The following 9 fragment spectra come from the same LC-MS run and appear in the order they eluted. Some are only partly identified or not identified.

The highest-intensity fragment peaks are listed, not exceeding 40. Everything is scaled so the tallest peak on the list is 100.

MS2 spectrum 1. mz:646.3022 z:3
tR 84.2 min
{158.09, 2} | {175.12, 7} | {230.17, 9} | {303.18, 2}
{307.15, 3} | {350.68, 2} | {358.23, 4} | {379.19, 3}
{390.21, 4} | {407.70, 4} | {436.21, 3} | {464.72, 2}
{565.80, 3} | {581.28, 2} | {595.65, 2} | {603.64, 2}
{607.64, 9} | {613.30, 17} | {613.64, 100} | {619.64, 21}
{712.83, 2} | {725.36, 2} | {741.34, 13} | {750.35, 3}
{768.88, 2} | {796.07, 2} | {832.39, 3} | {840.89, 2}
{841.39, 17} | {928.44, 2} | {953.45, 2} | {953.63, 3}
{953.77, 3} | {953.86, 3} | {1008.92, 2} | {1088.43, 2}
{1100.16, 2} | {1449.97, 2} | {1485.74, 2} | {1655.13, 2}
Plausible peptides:
1. (tmt)-QGGGGGGGGGGAARPGS(ph)SAGR 85%
2. (tmt)-QGGGGGGGGGGAARPGSS(ph)AGR 5%
Peak annotations (first sequence): 158.09 y1-NH3; 175.12 y1; 230.17 tag ion; 303.18 y3; 307.15 y7-H3PO4^2; 358.23 b1; 390.21 y4; 613.30 y7-H3PO4; 613.64 precursor-H3PO4^3; 712.83 y19-H3PO4^2; 725.36 b17-H3PO4^2; 741.34 y20-H3PO4^2; 768.88 b18-H3PO4^2; 928.44 b11

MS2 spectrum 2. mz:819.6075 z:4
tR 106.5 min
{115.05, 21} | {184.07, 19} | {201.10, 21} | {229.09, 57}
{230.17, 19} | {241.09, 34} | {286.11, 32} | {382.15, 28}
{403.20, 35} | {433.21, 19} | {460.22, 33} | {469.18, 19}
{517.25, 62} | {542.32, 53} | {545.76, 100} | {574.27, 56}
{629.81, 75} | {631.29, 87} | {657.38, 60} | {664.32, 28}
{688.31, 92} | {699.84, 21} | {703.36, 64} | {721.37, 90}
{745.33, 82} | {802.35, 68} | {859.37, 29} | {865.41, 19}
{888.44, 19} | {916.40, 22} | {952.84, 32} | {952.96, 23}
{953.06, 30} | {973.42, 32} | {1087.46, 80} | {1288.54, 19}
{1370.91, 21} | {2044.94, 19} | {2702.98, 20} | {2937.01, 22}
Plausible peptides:
1. (tmt)-S(ph)RSPQPQPASADGGGGGGGGGGSGGGGGGGGGGGGGGGGR 60%
2. (tmt)-SRS(ph)PQPQPASADGGGGGGGGGGSGGGGGGGGGGGGGGGGR 25%
Peak annotations (first sequence): 115.05 int(GG); 229.09 int(GGGG); 230.17 tag ion; 403.20 y5; 433.21 b5^2; 460.22 y6; 517.25 y7; 542.32 b3-H3PO4; 545.76 b7^2; 574.27 y8; 629.81 b9^2; 631.29 y9; 664.32 b10-H2O^2; 688.31 y10; 699.84 b11-H2O^2; 745.33 y11; 802.35 y12; 859.37 y13; 865.41 b5; 888.44 b18-H3PO4^2; 916.40 y14; 973.42 y15; 1087.46 y17; 1288.54 y20

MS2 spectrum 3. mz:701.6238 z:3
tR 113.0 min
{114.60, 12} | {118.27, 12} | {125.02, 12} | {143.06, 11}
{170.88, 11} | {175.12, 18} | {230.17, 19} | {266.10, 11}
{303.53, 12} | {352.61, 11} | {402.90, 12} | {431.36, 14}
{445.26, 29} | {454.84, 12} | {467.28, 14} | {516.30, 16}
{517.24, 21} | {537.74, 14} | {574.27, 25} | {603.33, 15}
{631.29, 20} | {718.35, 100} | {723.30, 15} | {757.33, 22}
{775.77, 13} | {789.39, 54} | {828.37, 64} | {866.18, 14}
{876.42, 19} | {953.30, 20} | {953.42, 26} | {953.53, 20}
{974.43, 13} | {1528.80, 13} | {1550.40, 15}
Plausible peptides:
1. (tmt)-SGAASDASDGEAS(ph)GGGGGGGGGR 99%
Peak annotations: 175.12 y1; 230.17 tag ion; 445.26 b3; 516.30 b4; 517.24 y7; 574.27 y8; 603.33 b5; 631.29 y9; 718.35 b6; 757.33 y11-H3PO4; 789.39 b7; 828.37 y12-H3PO4; 876.42 b8

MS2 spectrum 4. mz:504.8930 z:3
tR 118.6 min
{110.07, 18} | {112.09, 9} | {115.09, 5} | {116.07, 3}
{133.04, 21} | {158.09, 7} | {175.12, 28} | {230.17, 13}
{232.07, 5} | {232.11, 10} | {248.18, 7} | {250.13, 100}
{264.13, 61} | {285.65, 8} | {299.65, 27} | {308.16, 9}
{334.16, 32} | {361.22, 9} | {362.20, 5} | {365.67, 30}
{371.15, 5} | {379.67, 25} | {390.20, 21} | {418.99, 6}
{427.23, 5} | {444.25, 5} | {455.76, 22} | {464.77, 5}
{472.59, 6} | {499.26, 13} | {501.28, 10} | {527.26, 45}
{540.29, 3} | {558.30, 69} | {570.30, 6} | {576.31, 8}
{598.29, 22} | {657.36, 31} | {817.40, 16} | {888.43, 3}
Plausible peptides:
1. (tmt)-C(cam)HAC(cam)VGGT(ph)SVR 90%
2. (tmt)-C(cam)HAC(cam)VGGTS(ph)VR 5%
Peak annotations (first sequence): 110.07 imm H; 112.09 imm R-NH3; 133.04 imm C(cam); 158.09 y1-NH3; 175.12 y1; 230.17 tag ion; 232.07 int(AC(cam)); 264.13 b2^2; 299.65 b3^2; 361.22 y3; 362.20 a1; 379.67 b4^2; 390.20 b1; 444.25 y4-H3PO4; 499.26 a2; 501.28 y5-H3PO4; 527.26 b2; 558.30 y6-H3PO4; 570.30 a3; 598.29 b3; 657.36 y7-H3PO4; 817.40 y8-H3PO4; 888.43 y9-H3PO4

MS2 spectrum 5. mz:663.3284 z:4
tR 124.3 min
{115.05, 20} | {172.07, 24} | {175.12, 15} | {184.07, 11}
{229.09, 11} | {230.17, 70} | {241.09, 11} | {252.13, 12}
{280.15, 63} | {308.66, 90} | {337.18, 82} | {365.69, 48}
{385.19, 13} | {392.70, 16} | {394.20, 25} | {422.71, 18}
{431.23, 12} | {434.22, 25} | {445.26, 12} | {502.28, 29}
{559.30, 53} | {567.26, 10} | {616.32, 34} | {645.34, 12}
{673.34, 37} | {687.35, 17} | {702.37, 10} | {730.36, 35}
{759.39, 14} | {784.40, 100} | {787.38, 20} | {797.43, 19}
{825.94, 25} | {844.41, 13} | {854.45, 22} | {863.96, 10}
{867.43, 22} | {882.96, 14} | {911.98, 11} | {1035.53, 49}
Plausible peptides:
1. (tmt)-TGGGGGGGGGGGGGSK(tmt)PAT(ph)PQQQQR selected as M+1 90%
Peak annotations: 115.05 int(GG); 172.07 int(GGG); 175.12 y1; 229.09 int(GGGG); 230.17 tag ion; 392.70 y6^2; 431.23 y3; 434.22 y7-H3PO4^2; 445.26 b3; 502.28 b4; 559.30 b5; 567.26 y9^2; 616.32 b6; 645.34 a7; 673.34 b7; 687.35 y5; 702.37 a8; 730.36 b8; 759.39 a9; 784.40 y6; 787.38 b9; 797.43 y13-H3PO4^2; 825.94 y14-H3PO4^2; 844.41 b10; 854.45 y15-H3PO4^2; 867.43 y7-H3PO4; 882.96 y16-H3PO4^2; 1035.53 y9-H3PO4

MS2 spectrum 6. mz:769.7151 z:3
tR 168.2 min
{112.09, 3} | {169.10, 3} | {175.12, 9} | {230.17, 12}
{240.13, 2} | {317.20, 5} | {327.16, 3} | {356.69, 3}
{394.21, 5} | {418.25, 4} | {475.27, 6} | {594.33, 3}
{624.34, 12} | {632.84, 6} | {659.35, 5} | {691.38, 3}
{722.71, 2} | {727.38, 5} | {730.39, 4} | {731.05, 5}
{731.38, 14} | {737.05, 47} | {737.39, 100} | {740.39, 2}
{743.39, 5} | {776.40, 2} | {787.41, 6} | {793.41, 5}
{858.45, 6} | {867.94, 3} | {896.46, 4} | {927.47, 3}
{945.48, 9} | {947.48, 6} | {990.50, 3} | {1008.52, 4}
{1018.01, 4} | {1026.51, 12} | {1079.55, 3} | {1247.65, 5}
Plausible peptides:
1. (tmt)-STGPSAGASPAASSARPPSVS(ph)R 45%
2. (tmt)-STGPSAGASPAASSARPPS(ph)VSR 45%
Peak annotations (first sequence): 112.09 imm R-NH3; 169.10 int(PA); 175.12 y1; 230.17 tag ion; 240.13 int(PAA); 317.20 b1; 327.16 int(ASPA); 418.25 b2; 475.27 b3; 624.34 y6-H3PO4; 632.84 y13-H3PO4^2; 659.35 b5; 730.39 b6; 737.05 precursor-H3PO4^3; 737.39 precursor-H3PO4^3 M+1; 740.39 y16-H3PO4^2; 787.41 b7; 793.41 b16^2; 858.45 b8; 867.94 y19-H3PO4^2; 896.46 y20-H3PO4^2; 927.47 b9-H2O; 945.48 b9; 1018.01 b21-H3PO4^2

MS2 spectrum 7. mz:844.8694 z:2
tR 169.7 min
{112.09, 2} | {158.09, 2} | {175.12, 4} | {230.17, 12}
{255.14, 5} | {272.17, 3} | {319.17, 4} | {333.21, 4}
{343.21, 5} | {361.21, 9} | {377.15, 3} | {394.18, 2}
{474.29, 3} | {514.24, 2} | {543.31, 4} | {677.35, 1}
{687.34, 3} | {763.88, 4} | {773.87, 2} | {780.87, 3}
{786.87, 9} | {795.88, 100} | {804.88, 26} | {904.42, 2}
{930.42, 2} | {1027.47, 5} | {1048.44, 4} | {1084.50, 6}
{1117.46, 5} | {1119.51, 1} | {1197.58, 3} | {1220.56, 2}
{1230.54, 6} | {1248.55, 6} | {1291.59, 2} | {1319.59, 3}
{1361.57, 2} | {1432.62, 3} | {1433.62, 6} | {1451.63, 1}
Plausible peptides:
1. (tmt)-MLS(ph)GGGGGGGGSGESGR 90%
Peak annotations: 112.09 imm R-NH3; 158.09 y1-NH3; 175.12 y1; 230.17 tag ion; 319.17 y3; 333.21 a1; 361.21 b1; 474.29 b2; 543.31 b3-H3PO4; 795.88 precursor-H3PO4^2; 1048.44 y14; 1117.46 y15-H3PO4; 1230.54 y16-H3PO4

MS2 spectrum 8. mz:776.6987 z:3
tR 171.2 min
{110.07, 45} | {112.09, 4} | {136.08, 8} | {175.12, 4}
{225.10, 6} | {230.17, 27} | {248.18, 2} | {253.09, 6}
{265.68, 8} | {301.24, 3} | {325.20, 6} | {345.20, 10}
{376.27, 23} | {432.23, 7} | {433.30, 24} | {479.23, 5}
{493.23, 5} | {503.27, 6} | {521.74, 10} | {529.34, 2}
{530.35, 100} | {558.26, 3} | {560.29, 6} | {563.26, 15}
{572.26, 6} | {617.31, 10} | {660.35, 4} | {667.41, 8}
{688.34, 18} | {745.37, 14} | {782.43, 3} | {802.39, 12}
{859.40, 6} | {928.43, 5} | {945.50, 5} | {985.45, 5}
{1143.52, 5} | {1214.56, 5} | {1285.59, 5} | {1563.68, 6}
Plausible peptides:
1. (tmt)-DSAGGAGGGS(ph)GGTAAYDHPGK(tmt) 85%
2. something else 15%
Peak annotations: 110.07 imm H; 136.08 imm Y; 225.10 int(DH-CO); 230.17 tag ion; 253.09 int(DH); 265.68 y3^2; 345.20 b1; 376.27 y1; 432.23 b2; 433.30 y2; 503.27 b3; 530.35 y3; 560.29 b4; 617.31 b5; 660.35 a6; 667.41 y4; 688.34 b6; 745.37 b7; 782.43 y5; 802.39 b8; 859.40 b9; 928.43 b10-H3PO4; 945.50 y6; 985.45 b11-H3PO4; 1143.52 b13-H3PO4; 1214.56 b14-H3PO4; 1285.59 b15-H3PO4; 1563.68 b17-H3PO4

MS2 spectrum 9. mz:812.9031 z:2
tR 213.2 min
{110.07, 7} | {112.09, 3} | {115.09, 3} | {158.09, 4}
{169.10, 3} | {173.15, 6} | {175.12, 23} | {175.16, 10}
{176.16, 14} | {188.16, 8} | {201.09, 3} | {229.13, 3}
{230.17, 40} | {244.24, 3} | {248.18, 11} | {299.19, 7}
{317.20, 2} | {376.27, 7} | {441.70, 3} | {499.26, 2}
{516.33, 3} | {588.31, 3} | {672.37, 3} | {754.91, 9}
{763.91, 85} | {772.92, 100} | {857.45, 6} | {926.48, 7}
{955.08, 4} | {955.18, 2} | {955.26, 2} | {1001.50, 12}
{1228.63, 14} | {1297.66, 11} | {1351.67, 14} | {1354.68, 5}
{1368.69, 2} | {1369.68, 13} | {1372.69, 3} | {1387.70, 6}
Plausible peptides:
1. (tmt)-S(ph)GGLGSGGAAAAAAAAR 90%
Peak annotations: 112.09 imm R-NH3; 158.09 y1-NH3; 175.12 y1; 229.13 y2-NH3; 230.17 tag ion; 672.37 y8; 763.91 precursor-H3PO4^2; 857.45 y11; 926.48 b10-H3PO4; 1001.50 y13; 1228.63 y16

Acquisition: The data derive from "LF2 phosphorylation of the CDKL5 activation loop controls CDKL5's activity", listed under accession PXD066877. Sample: Chlamydomonas reinhardtii. Conditions of this sample: method: TMT 6-plex, Q Exactive Plus. Digestion enzyme: trypsin. Fragmentation used: HCD.